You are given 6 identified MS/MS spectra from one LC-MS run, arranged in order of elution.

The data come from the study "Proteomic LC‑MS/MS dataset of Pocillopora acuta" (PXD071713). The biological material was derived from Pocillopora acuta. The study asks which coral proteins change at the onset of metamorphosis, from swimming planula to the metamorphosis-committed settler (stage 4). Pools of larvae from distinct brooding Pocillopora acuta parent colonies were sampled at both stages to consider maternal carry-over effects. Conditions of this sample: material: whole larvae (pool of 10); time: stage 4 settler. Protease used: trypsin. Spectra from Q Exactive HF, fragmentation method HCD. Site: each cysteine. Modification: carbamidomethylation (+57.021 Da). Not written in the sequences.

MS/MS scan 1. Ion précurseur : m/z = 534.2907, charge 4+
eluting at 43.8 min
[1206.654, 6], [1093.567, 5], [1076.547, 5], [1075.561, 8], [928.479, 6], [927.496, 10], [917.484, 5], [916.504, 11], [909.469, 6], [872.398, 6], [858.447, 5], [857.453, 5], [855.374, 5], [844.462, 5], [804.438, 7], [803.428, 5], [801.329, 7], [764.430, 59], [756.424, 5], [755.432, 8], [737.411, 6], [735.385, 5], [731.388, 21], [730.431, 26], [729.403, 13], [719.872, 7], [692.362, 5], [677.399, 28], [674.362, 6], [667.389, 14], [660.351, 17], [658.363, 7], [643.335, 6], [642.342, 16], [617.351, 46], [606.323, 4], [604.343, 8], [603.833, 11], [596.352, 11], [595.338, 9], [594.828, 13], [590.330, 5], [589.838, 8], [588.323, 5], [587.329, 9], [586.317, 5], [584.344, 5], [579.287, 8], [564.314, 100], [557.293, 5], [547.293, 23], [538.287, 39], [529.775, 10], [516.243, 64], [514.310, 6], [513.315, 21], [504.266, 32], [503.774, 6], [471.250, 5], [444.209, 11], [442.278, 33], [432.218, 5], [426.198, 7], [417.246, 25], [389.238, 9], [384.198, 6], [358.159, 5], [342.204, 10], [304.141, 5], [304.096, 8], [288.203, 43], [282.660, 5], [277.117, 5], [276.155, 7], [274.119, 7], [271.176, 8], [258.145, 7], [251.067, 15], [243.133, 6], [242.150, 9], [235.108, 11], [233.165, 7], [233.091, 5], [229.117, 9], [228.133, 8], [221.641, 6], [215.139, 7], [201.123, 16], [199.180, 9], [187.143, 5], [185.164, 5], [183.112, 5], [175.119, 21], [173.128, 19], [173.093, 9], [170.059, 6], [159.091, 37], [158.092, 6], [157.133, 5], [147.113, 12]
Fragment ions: 158.092 y1-NH3; 159.091 imm W; 175.119 y1; 258.145 int(VGT); 271.176 y2-NH3; 274.119 b2; 282.660 y4^2; 288.203 y2; 384.198 b3-H2O; 417.246 y3; 503.774 b9^2; 538.287 b10-H2O^2; 547.293 b10^2; 564.314 y4; 594.828 b11-H2O^2; 603.833 b11^2; 677.399 y5; 719.872 b13-H2O^2; 764.430 y6; 927.496 y7; 1075.561 b10-H2O; 1076.547 b10-NH3; 1206.654 b11
Proposed peptide: WSKPHVGTLSLYSLFELR via the M+1 peak
ID confidence: high, 99%
Close rivals: none
Modifications: none
Theoretical neutral mass: 2132.1419 Da
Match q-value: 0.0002

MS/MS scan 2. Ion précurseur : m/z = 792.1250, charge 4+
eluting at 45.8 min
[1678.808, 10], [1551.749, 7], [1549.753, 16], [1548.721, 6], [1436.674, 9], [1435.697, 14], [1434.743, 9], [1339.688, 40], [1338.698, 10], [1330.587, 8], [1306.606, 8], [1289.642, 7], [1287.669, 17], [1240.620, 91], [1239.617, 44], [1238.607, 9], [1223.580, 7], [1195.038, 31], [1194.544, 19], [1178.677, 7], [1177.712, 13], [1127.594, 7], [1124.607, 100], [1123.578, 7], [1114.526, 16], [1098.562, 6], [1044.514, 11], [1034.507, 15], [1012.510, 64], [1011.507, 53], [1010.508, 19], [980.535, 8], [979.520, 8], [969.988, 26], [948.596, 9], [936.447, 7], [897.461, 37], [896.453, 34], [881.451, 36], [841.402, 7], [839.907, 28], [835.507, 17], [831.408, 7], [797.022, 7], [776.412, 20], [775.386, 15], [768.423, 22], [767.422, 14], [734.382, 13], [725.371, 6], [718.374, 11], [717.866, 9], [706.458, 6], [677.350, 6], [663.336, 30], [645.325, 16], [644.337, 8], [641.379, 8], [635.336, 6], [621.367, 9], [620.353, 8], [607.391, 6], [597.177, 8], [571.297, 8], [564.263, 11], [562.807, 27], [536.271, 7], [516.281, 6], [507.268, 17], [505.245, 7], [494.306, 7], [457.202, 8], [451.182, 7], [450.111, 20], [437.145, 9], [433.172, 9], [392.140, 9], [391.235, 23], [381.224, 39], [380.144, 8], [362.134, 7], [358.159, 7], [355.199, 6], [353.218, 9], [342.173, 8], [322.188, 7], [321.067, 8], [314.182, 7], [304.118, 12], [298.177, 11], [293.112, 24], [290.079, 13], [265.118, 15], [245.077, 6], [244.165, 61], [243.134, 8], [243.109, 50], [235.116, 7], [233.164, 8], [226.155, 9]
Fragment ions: 226.155 y2-H2O; 244.165 y2; 355.199 int(PEK); 358.159 int(LED); 362.134 int(YES-H2O); 380.144 int(YES); 391.235 y3; 437.145 int(CEF); 450.111 int(CCE); 451.182 int(YESA); 562.807 y9^2; 597.177 int(CCEF); 635.336 y10-H2O^2; 641.379 y5; 644.337 y10^2; 645.325 b6-H2O; 663.336 b6; 717.866 y11^2; 718.374 y11^2 isotope; 734.382 int(PEKEHL); 775.386 y12^2; 776.412 b7; 831.408 y13-NH3^2; 839.907 y13^2; 896.453 y14^2; 936.447 b8; 969.988 y15^2; 1034.507 y16^2; 1114.526 y17^2; 1124.607 y9; 1194.544 y18^2; 1195.038 y18^2 isotope; 1287.669 y10; 1330.587 b21^2; 1434.743 y11; 1549.753 y12; 1678.808 y13
Proposed peptide: VLYESAICCEFLEDFYPEKEHLFPK via the M+2 peak
ID confidence: high, 99%
Close rivals: none
Modifications: only the fixed ones
Theoretical neutral mass: 3162.4718 Da
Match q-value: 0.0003

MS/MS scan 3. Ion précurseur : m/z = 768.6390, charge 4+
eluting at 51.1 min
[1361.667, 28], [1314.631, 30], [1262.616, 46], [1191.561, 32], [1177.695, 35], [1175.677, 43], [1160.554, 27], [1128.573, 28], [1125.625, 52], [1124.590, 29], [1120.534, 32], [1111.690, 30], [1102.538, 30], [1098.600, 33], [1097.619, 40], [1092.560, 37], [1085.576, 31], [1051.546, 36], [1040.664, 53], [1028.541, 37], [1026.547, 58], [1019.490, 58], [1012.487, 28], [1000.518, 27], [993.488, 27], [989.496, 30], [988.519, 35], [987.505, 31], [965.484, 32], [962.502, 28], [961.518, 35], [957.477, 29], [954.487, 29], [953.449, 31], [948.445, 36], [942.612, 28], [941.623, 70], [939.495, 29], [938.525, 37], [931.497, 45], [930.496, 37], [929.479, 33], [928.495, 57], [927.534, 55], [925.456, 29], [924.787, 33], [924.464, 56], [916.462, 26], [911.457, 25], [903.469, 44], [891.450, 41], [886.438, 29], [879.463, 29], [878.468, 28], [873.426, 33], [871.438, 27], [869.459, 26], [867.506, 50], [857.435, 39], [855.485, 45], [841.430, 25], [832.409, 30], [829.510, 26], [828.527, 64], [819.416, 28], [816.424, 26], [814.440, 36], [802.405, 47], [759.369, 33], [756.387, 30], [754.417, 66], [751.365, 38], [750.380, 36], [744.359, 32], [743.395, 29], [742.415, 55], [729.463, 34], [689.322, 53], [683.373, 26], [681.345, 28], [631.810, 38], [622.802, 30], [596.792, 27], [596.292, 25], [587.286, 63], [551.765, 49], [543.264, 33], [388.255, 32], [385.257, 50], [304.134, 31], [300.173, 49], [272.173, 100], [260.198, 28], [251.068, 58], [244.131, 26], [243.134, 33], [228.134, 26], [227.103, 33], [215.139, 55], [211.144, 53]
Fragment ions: 260.198 y2; 272.173 a2; 300.173 b2; 683.373 y5; 754.417 y6; 867.506 y7; 871.438 b15^2; 924.464 y24^3; 928.495 b8; 938.525 y8; 993.488 b17^2; 1102.538 b19^2; 1120.534 y19-H2O^2
Proposed peptide: IWTLADIDRDGKLDEDEFALAM[Oxidation]YLIK via the M+1 peak
ID confidence: fairly high, 90%
Close rivals: none
Modifications: oxidation on M22
Theoretical neutral mass: 3069.5369 Da
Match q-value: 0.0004

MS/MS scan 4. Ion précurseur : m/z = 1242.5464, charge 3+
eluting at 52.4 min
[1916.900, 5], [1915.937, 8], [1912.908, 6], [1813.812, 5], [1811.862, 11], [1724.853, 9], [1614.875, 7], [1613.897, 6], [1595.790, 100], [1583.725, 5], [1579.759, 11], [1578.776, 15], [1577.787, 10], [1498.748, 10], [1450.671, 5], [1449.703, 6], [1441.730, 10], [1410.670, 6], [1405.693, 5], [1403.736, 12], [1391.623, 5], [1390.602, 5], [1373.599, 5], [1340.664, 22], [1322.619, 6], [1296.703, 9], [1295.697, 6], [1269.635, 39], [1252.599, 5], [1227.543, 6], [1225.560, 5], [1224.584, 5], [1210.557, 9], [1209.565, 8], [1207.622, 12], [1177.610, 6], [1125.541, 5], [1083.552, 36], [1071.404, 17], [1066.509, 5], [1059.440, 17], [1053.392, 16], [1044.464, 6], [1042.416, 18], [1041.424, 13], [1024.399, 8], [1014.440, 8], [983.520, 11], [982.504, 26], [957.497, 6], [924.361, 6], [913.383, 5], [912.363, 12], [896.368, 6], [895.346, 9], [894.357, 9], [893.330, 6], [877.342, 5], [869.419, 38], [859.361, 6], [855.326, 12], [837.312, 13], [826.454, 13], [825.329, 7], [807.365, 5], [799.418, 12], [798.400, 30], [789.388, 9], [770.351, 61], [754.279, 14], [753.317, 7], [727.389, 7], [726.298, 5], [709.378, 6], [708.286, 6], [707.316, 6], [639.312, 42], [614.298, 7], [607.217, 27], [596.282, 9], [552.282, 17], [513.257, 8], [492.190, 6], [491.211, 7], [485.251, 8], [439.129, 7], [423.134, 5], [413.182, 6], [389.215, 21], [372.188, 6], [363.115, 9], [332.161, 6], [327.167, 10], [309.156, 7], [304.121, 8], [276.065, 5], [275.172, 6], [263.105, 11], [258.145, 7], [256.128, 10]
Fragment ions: 256.128 int(PGT); 258.145 y2-NH3; 263.105 int(FD); 275.172 y2; 276.065 int(CD); 327.167 int(PGTA); 332.161 int(SFP); 372.188 y3-NH3; 389.215 y3; 423.134 int(CDF); 439.129 int(YCD); 491.211 b4; 492.190 int(PAYC); 552.282 y4; 607.217 int(PAYCD); 614.298 int(PGTAWT); 639.312 y5; 753.317 y6-NH3; 770.351 y6; 789.388 y14-H2O^2; 798.400 y14^2; 825.329 b7; 869.419 y7; 894.357 b8-H2O; 895.346 b8-NH3; 912.363 b8; 982.504 y8; 1041.424 b9-H2O; 1042.416 b9-NH3; 1059.440 b9; 1066.509 y9-NH3; 1083.552 y9; 1227.543 b11; 1252.599 y10-NH3; 1269.635 y10; 1340.664 y11; 1390.602 b12; 1441.730 y12; 1450.671 y25^2; 1498.748 y13; 1577.787 y14-H2O; 1578.776 y14-NH3; 1595.790 y14; 1724.853 y15; 1811.862 y16; 1912.908 y17
Proposed peptide: LFDDYGNSFPAYCDFTSEPGTAWTLVMSYNQK via the M+1 peak
ID confidence: high, 99%
Close rivals: none
Modifications: only the fixed ones
Theoretical neutral mass: 3723.6174 Da
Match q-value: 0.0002

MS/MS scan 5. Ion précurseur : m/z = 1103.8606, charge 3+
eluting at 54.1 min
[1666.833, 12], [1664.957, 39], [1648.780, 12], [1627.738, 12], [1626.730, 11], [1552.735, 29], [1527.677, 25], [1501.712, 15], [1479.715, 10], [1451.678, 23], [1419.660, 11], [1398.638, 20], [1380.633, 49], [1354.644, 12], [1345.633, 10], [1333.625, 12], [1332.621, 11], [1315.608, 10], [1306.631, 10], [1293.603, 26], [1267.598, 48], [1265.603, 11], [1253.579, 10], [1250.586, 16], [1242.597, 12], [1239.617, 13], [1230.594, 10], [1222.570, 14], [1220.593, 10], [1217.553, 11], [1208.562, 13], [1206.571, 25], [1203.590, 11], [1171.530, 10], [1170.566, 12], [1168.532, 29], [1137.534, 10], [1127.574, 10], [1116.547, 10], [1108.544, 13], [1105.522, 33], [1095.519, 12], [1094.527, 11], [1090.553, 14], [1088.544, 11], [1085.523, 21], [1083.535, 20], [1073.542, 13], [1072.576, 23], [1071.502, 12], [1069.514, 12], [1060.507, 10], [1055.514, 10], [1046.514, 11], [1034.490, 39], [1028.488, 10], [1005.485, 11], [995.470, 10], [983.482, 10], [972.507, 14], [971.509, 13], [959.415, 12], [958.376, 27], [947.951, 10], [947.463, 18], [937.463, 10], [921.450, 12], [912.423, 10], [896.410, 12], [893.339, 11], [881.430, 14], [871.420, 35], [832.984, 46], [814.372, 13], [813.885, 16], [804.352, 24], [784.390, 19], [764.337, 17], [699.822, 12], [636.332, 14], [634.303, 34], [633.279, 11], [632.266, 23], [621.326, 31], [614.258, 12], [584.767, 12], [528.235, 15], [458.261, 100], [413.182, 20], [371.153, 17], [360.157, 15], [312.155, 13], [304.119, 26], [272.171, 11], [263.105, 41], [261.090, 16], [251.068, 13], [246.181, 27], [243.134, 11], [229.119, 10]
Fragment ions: 246.181 y2; 312.155 int(PDV); 458.261 y4; 614.258 b7-H2O; 621.326 y5; 632.266 b7; 636.332 int(PDNPLV); 784.390 y6; 871.420 y7; 947.463 y17^2; 1034.490 y8; 1105.522 y9; 1168.532 b12; 1206.571 y10; 1250.586 b13-NH3; 1267.598 b13; 1293.603 y11; 1380.633 y12; 1451.678 y13; 1648.780 y15-NH3
Proposed peptide: GVGMTADPDNPLVM[Oxidation]EVLTASSTAYSYYPDVK via the M+2 peak
ID confidence: high, 99%
Close rivals: none
Modifications: oxidation on M14
Theoretical neutral mass: 3306.5312 Da
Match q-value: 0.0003

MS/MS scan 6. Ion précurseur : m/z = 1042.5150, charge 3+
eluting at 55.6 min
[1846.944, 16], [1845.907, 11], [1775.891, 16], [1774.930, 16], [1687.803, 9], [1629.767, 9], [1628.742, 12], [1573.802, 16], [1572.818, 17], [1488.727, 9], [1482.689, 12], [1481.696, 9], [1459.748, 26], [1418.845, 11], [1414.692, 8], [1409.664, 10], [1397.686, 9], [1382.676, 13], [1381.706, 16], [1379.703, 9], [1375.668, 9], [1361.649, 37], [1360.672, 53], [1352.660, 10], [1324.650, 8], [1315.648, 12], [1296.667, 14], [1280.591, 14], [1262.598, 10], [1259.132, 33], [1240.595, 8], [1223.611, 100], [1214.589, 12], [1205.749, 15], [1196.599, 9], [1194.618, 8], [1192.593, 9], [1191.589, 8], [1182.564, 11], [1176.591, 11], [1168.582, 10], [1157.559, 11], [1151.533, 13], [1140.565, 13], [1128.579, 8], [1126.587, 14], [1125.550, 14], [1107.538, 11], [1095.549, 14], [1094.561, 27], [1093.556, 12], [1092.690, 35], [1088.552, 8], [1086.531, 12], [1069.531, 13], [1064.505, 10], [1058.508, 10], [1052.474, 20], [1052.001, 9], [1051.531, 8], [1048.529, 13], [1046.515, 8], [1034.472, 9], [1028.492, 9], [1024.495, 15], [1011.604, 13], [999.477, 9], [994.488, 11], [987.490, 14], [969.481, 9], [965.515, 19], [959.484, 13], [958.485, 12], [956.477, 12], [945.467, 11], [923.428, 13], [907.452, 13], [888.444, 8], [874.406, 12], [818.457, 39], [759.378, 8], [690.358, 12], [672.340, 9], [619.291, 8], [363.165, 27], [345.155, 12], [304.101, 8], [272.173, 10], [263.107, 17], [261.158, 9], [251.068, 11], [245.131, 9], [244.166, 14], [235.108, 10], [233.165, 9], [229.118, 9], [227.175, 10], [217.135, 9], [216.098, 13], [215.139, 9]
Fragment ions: 235.108 b2; 345.155 b3-H2O; 363.165 b3; 672.340 int(PVFEQA); 818.457 y8; 965.515 y9; 987.490 y18^2; 1052.001 y19^2; 1094.561 y10; 1125.550 y20^2; 1214.589 y22-H2O^2; 1223.611 y11; 1259.132 y23^2; 1315.648 y24^2; 1360.672 y12; 1459.748 y13; 1488.727 y27^2; 1572.818 y14; 1845.907 y17
Proposed peptide: FSQMLAPVFEQASDLVHEEFPSGVVFGR via the M+2 peak
ID confidence: high, 99%
Close rivals: none
Modifications: none
Theoretical neutral mass: 3122.5172 Da
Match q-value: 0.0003